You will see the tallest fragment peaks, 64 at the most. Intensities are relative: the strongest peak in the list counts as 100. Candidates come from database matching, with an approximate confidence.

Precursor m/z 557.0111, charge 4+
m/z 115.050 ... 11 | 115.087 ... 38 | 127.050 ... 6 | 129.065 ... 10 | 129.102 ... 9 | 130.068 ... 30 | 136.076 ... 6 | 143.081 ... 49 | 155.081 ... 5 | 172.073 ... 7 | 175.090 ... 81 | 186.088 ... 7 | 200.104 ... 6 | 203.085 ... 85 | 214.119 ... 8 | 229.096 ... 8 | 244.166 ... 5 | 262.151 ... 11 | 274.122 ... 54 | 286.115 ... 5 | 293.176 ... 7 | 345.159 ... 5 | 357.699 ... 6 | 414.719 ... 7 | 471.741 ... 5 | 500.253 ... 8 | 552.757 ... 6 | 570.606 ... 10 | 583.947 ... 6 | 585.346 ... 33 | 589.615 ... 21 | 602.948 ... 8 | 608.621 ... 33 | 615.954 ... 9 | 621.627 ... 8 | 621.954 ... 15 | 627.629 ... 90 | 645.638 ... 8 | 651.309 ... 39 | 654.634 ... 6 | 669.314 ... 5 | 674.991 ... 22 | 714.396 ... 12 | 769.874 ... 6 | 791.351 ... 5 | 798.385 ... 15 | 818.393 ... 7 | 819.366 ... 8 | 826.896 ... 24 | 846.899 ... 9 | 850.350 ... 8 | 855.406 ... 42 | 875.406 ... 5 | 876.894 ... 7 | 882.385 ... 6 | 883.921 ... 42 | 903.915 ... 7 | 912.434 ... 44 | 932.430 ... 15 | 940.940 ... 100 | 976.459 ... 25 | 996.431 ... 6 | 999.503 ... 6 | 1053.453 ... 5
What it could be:
1. MAAAGGGGGGGRYYGGGNEGGRAPK [0.99]
Mods: none | Monoisotopic mass: 2224.0192 Da | Explained intensity: 85% | Cleavages seen: 15 of 24 | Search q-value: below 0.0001 | Species: Mus musculus | Order taken from the database: M1-A2, G11-Y14, G20-A23, P24-K25
Explained peaks:
y2	244.166
y6	585.346
y6 2+	293.176
y7	714.396
y7 2+	357.699
y8 2+	414.719
y10 2+	471.741
y11	999.503
y11 2+	500.253
y15 2+	769.874
y16 2+	798.385
y17 2+	826.896
y18 2+	855.406
y18 3+	570.606
y19 2+	883.921
y19 3+	589.615
y20 2+	912.434
y20 3+	608.621
y21 2+	940.940
y21 3+	627.629
y22 2+	976.459
y22 3+	651.309
y23 3+	674.991
b2	203.085
b3	274.122
b4	345.159
y1-H2O	129.102
y18-NH3 2+	846.899
y19-NH3 2+	875.406
y20-NH3 2+	903.915
y21-NH3 2+	932.430
a2	175.090
precursor-NH3 4+	552.757
GG internal	115.050
AA-CO internal	115.087
AG internal	129.065
AA internal	143.081
GN internal	172.073
AGG internal	186.088
AAG internal	200.104
AAA internal	214.119
GGGN internal	286.115
Imm-Y	136.076

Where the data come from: The study's record names Homo sapiens and Mus musculus. The sample: strain: C57BL/6; material: cerebellum; genotype: Sacs knockout; extract: whole tissue lysate (8 M urea); method: Orbitrap Exploris 480. The peptides result from digestion with trypsin. Ion dissociation was performed by HCD.